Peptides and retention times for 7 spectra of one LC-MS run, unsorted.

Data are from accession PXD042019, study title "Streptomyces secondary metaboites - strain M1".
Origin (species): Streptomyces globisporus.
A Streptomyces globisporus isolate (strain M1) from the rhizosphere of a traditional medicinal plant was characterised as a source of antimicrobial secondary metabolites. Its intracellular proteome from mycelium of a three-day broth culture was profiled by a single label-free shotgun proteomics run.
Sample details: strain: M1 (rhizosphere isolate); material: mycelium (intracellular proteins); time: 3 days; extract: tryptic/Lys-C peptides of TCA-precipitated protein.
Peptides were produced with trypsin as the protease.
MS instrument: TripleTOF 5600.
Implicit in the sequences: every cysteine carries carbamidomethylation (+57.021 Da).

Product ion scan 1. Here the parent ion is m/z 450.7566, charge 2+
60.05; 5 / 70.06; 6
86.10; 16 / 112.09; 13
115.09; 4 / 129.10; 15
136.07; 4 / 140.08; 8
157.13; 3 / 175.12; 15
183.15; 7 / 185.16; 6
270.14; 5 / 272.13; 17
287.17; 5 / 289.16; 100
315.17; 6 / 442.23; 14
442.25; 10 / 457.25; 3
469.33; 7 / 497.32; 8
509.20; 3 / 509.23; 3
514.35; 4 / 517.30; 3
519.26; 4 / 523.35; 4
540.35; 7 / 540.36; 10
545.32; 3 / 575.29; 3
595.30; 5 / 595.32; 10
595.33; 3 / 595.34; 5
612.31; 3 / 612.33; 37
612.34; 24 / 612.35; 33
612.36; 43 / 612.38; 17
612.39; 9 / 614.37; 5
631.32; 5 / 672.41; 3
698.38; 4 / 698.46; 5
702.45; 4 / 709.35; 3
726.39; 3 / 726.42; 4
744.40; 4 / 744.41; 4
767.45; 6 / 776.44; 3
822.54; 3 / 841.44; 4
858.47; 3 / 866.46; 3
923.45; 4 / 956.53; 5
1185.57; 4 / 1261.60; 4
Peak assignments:
175.12 y1
289.16 y2
631.32 y6
744.40 y7
497.32 b5
612.34 b6
726.39 b7
272.13 y2-17
595.32 b6-17
709.35 b7-17
442.23 precursor-17^2
86.10 Imm-L/I
112.09 Imm-R-17
Possible identities: {"RLGGIDNR": "98%"}
RT (min): 25.7

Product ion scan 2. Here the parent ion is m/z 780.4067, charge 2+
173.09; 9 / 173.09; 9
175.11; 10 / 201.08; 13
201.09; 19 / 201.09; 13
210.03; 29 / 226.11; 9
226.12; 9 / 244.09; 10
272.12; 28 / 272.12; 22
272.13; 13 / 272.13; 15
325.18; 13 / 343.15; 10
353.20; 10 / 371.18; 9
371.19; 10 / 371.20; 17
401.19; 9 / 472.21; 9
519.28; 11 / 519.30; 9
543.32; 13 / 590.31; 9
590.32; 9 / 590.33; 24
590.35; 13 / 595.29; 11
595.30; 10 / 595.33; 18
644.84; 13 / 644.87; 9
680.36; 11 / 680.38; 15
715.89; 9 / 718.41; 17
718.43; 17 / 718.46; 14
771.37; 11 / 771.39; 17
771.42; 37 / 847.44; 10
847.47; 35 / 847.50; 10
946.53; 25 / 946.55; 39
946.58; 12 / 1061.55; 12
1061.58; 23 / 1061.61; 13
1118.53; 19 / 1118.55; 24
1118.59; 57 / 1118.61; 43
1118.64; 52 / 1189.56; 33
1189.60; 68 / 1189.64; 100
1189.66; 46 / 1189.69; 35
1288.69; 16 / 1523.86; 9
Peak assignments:
519.30 y5
590.32 y6
718.41 y7
847.47 y8
946.53 y9
1061.55 y10
1118.59 y11
1189.60 y12
1288.69 y13
644.84 y13^2
680.36 y14^2
715.89 y15^2
201.09 b2
272.12 b3
371.19 b4
173.09 a2
771.39 precursor-18^2
244.09 internal AGD
Possible identities: {"EAAVAGDVEKATTAAR": "99%"}
RT (min): 27.1

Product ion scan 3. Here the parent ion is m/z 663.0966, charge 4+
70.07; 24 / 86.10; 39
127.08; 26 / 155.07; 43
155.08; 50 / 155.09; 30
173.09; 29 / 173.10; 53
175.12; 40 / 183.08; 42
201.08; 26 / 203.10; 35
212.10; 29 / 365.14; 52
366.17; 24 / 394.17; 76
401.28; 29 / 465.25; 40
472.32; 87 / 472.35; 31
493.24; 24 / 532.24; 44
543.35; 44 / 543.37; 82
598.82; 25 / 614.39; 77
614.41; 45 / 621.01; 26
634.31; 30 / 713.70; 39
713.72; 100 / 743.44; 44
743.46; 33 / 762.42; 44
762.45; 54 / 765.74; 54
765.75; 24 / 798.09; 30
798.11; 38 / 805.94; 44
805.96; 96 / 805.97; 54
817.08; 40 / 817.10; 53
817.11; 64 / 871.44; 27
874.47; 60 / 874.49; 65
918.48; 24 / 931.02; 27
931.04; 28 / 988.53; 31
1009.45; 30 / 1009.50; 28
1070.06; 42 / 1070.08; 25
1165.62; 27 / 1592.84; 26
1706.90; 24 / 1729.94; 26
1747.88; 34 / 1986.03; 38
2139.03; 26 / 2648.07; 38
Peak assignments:
175.12 y1
401.28 y3
472.32 y4
543.37 y5
614.39 y6
743.44 y7
762.42 y14^2
805.96 y15^2
874.47 y16^2
931.02 y17^2
621.01 y17^3
988.53 y18^2
1070.06 y19^2
713.72 y19^3
765.74 y21^3
798.09 y22^3
598.82 y22^4
817.10 y23^3
201.08 b2
1729.94 y16-18
394.17 b5-18
493.24 b6-18
1009.50 b19-18^2
173.10 a2
155.08 internal GP
366.17 internal DIH
70.07 Imm-P
86.10 Imm-L/I
Possible identities: {"EAGPGVYDIHSPRIPSTEEAAALLR": "99%"}
RT (min): 51.3

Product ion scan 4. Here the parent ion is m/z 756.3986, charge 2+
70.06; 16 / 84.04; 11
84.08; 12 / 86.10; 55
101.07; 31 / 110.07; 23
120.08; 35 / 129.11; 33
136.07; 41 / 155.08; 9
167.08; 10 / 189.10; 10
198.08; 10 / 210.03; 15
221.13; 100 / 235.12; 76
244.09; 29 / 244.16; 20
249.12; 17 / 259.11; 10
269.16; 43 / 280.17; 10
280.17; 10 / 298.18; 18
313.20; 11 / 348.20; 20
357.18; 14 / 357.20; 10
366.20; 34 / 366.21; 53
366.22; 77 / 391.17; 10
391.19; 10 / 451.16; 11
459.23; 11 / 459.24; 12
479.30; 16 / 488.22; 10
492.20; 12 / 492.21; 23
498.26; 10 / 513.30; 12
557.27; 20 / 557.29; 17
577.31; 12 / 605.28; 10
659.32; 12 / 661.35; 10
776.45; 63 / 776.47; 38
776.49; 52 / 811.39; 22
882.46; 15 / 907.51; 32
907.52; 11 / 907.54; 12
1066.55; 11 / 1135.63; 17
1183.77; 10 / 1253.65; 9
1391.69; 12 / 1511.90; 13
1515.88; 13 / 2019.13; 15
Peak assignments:
269.16 y2
366.21 y3
479.30 y4
776.47 y7
907.51 y8
1135.63 y10
249.12 b2
492.21 b4
605.28 b5
348.20 y3-18
221.13 a2
280.17 internal PSI-18
298.18 internal PSI
357.18 internal QDL
391.17 internal FQD
70.06 Imm-P
86.10 Imm-L/I
101.07 Imm-Q
110.07 Imm-H
120.08 Imm-F
Possible identities: {"TFQDLMPSILPHL": "99%"}
RT (min): 51.0

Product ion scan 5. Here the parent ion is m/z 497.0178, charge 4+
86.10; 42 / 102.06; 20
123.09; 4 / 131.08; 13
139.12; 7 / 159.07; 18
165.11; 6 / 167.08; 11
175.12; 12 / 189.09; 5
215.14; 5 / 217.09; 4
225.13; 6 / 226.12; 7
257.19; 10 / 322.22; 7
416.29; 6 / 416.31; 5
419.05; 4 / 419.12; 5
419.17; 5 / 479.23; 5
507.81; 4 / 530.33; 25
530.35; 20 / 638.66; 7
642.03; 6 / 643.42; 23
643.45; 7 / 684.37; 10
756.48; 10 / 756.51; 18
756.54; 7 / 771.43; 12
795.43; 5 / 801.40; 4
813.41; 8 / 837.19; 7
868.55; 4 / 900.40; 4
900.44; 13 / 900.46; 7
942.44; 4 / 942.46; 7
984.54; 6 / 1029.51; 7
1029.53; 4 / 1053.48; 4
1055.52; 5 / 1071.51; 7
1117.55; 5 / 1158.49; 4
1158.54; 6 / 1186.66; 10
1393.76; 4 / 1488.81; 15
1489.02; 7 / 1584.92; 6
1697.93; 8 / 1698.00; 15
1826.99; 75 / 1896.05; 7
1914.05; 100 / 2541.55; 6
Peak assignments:
175.12 y1
530.35 y4
643.42 y5
322.22 y5^2
756.51 y6
1186.66 y10
1697.93 y14
1826.99 y15
1914.05 y16
1896.05 y16-18
131.08 a2
86.10 Imm-L/I
102.06 Imm-E
Possible identities: {"ASELRELGDEELLNKLR": "90%"}
RT (min): 55.1

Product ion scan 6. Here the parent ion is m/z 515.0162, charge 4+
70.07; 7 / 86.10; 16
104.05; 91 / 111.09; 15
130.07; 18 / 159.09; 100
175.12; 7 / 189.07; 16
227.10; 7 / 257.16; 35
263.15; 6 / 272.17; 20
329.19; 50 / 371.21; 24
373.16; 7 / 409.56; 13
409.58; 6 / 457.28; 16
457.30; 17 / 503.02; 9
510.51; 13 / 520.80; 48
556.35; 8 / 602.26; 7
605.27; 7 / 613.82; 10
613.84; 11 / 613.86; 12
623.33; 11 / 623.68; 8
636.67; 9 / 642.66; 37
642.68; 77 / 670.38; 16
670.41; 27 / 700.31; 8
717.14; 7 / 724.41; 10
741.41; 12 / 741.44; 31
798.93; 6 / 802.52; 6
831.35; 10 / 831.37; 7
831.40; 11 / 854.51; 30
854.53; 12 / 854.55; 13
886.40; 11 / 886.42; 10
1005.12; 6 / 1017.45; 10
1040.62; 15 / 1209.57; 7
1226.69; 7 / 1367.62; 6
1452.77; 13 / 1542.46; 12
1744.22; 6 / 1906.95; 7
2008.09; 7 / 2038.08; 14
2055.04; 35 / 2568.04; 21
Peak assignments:
175.12 y1
329.19 y3
457.28 y4
556.35 y5
670.41 y6
741.44 y7
371.21 y7^2
854.53 y8
1040.62 y9
520.80 y9^2
1226.69 y10
613.84 y10^2
409.56 y10^3
1452.77 y12
798.93 y14^2
642.68 y18^3
189.07 b2
605.27 b7
831.37 b9
1017.45 b10
602.26 b11^2
724.41 y7-17
510.51 precursor-18^4
227.10 internal PE
373.16 internal WW
70.07 Imm-P
86.10 Imm-L/I
104.05 Imm-M
159.09 Imm-W
Possible identities: {"MGSGKGSPEWWIANVKPGR": "99%"}
RT (min): 57.3

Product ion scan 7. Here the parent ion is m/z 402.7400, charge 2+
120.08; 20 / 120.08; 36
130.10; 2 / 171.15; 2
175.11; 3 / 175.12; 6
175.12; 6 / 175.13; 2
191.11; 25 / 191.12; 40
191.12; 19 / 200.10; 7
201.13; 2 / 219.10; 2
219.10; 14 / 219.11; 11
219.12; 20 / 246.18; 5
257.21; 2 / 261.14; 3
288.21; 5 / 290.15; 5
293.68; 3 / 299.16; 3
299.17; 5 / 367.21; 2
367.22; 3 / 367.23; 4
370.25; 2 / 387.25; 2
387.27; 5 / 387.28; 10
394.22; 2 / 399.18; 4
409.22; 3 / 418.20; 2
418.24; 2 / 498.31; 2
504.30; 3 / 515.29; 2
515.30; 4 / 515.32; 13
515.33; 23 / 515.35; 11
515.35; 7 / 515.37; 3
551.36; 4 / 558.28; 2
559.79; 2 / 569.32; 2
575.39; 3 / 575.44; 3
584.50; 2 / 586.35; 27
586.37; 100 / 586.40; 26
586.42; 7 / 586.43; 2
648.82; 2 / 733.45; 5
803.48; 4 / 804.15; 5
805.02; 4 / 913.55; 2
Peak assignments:
175.12 y1
288.21 y2
387.27 y3
515.33 y4
586.37 y5
733.45 y6
367.22 y6^2
219.11 b2
290.15 b3
370.25 y3-17
498.31 y4-17
191.12 a2
394.22 precursor-17^2
200.10 internal AQ
219.12 internal FA
299.17 internal AQV
120.08 Imm-F
Possible identities: {"AFAQVLR": "99%"}
RT (min): 25.4